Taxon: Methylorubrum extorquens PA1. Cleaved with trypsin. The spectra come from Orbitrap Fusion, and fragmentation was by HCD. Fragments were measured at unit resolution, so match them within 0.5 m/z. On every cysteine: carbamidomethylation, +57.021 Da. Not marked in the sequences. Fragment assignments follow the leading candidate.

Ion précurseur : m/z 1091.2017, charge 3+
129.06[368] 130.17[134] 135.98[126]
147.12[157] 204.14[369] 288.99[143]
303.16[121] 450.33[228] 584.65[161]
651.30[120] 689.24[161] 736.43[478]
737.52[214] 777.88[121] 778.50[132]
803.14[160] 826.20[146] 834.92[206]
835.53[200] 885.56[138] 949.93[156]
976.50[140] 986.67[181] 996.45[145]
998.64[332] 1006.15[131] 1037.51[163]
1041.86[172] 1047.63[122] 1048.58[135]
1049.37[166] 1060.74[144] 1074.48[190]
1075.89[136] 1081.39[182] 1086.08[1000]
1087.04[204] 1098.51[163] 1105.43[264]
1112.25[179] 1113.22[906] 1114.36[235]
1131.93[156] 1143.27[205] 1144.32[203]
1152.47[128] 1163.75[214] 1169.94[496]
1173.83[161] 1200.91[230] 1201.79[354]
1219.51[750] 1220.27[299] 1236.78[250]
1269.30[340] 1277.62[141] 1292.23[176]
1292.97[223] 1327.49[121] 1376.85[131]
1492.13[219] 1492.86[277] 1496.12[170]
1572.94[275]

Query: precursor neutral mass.
The expression (m/z − 1.00728) × 3 evaluates to 3270.583 Da.

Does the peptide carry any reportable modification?
No, there is none to report.

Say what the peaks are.
y1 +K = 147.12 | y2 +G = 204.14 | y3 +V = 303.16 | y4 +F = 450.33 | y7 +SQA = 736.43 | y8 +V = 835.53 | y10 +LV = 1047.63 | y12 +DD = 1277.62 | y13 +V = 1376.85 | y15^2 +LD = 803.14 | y21^2 = 1143.27 | y24^2 +IAN = 1292.23 | y25^2 +A = 1327.49 | y25^3 = 885.56 | b2 +KC = 288.99 | b12^2 = 651.30 | b20^2 = 1113.22 | b21^2 +L = 1169.94 | b22^2 +V = 1219.51 | y1-H2O = 129.06 | b6 or y13^2 = 689.24 | y7 13C = 737.52

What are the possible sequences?
1. KCLESAIANAENNHDLDVDDLVVSQAFVGK - high, 99%

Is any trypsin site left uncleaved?
1, located after K1.

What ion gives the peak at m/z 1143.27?
m/z 1143.27, ion y21^2, the last 21 residues (AENNHDLDVDDLVVSQAFVGK), charge 2+.

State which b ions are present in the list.
b2, b12, b20, b21 and b22.